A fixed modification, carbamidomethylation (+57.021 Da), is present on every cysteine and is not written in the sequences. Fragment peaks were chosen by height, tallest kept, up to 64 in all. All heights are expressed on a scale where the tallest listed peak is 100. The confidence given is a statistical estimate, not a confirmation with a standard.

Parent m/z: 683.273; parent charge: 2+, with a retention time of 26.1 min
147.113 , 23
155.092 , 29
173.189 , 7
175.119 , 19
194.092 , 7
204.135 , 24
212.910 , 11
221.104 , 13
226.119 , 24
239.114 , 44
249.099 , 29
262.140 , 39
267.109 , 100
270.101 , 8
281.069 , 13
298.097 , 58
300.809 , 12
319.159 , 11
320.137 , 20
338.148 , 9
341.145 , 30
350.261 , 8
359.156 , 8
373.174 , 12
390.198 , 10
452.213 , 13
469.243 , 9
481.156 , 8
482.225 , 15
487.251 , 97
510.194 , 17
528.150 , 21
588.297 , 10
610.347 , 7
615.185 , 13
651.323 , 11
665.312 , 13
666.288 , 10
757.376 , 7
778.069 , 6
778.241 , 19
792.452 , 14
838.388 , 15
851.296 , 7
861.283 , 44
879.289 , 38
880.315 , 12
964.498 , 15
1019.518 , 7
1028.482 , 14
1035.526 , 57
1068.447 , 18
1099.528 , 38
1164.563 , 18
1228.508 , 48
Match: HCDDSYTPQDK [very strong, 99%]
Modifications: only the fixed ones | Share of listed intensity explained: 40% | Bond coverage: 8 of 10 | From protein: Oxygen-dependent coproporphyrinogen-III oxidase, mitochondrial (Cpox, Q3B7D0) | Position in protein: 361-371 | Organism: Rattus norvegicus | Residues whose order the peaks leave open: H1-C2
Annotated peaks:
  147.113 y1
  262.140 y2
  270.101 a2
  298.097 b2
  341.145 int. PQD
  373.174 y3-NH3
  390.198 y3
  469.243 y4-H2O
  481.156 int. DDSY
  487.251 y4
  528.150 b4
  588.297 y5
  615.185 b5
  778.241 b6
  838.388 y7
  851.296 a7
  861.283 b7-H2O
  879.289 b7
  1068.447 y9

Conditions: Source organism: Rattus norvegicus. Conditions of this sample: strain: Sprague-Dawley; material: liver; treatment: disulfiram; dose: 100 mg/kg body weight; medium: standard diet; time: 12 weeks. Protein cleavage by trypsin. The spectra come from Q Exactive, and fragmentation was by HCD.